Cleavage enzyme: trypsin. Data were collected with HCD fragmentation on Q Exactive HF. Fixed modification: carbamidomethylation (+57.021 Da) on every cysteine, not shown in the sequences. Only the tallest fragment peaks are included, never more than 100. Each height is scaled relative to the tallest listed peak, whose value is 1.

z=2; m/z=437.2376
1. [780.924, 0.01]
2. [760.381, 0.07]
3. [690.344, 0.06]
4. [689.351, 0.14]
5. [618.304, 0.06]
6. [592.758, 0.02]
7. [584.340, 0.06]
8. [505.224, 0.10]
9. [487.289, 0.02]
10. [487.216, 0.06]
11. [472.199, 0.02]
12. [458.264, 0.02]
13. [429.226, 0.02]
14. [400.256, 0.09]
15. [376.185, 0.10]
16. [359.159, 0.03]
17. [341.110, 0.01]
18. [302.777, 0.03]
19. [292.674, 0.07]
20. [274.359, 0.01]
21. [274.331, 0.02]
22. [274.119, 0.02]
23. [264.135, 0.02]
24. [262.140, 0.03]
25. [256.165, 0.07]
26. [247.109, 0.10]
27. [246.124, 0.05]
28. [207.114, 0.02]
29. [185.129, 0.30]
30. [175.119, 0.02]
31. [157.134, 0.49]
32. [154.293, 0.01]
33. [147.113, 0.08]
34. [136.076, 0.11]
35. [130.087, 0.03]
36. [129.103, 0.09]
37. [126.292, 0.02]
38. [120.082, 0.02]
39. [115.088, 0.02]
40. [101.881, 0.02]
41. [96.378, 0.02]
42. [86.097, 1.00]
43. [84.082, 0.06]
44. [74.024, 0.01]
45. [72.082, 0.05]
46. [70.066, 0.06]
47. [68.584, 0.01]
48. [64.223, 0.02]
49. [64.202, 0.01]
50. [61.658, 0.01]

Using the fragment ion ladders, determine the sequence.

Precursor (2+) at m/z 437.2376: neutral mass 872.461 Da.

y series | from C-terminus | start H2O + H+ (19.018):
y1 147.113: +128.095 = K
y2 262.140: +115.027 = D
y3 376.185: +114.045 = N
y4 505.224: +129.039 = E
y5 618.304: +113.080 = L/I
y6 689.351: +71.047 = A
y7 760.381: +71.030 = A
Subtract the last y ion from the whole peptide (MH+): 113.09 = L/I

From a start of one proton (1.007), the b ions read from the N-terminal end:
b2 185.129: +184.122 = a gap that fits A + L/I (order open)
b3 256.165: +71.036 = A

Result: LAALENDK, 872.460 Da (calculated). The masses do not tell L from I, so that choice is not read from the ladders.

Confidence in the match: 0.99
Matched peaks: 147.113: y1+ | 262.140: y2+ | 376.185: y3+ | 505.224: y4+ | 618.304: y5+ | 689.351: y6+ | 760.381: y7+ | 185.129: b2+ | 256.165: b3+ | 129.103: y1-H2O+ | 130.087: y1-NH3+ | 359.159: y3-NH3+ | 487.216: y4-H2O+ | 157.134: a2+ | 84.082: imm(K-NH3) | 86.097: imm(L/I)